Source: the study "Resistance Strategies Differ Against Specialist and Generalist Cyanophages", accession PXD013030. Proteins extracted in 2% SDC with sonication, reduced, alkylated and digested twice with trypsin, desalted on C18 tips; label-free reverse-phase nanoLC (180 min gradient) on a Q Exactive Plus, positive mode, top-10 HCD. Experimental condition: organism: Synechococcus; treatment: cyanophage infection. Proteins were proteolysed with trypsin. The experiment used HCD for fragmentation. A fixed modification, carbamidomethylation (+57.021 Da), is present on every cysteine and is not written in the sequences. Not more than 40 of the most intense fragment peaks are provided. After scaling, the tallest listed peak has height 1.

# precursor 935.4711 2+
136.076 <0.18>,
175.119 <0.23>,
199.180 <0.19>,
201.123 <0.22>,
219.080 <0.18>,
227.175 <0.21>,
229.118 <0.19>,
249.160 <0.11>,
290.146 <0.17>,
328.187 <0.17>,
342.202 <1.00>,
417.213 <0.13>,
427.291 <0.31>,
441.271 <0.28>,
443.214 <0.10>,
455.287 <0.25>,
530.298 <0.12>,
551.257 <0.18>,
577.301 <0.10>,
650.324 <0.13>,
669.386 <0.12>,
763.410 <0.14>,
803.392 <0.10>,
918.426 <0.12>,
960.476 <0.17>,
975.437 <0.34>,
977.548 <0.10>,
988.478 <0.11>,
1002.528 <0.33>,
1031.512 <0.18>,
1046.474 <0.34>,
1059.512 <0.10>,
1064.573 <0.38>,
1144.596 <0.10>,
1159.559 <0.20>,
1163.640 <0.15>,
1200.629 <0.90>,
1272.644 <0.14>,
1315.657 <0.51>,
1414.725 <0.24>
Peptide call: YISYALLAGDAS[Formyl]VLDDR
Confidence: 80%
Observed mass: 1868.928 Da
Assigned peaks:
| m/z | ion |
|---|---|
| 136.076 | Imm-Y |
| 175.119 | y1 |
| 249.160 | a2 |
| 290.146 | y2 |
| 328.187 | internal S[Formyl]VL |
| 443.214 | internal S[Formyl]VLD |
| 803.392 | y7 |
| 918.426 | y8 |
| 975.437 | y9 |
| 1046.474 | y10 |
| 1159.559 | y11 |
| 1272.644 | y12 |